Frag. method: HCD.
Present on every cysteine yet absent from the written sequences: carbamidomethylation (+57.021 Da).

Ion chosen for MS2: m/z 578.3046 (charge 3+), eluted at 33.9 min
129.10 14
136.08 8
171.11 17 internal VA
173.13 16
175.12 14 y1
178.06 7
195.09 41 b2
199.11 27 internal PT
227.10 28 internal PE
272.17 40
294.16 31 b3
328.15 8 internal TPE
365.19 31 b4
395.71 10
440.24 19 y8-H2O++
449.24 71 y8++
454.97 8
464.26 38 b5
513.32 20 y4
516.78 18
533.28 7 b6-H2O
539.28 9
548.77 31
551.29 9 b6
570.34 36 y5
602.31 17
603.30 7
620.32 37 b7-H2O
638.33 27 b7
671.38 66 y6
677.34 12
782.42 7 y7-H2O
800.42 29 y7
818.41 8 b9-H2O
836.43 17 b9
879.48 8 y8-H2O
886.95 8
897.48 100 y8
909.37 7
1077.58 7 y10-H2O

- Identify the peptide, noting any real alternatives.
  GHVAVSSPTPETGPLQR (0.99)

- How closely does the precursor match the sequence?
  By calculation the m/z is 578.3041, which means an error of +0.9 ppm.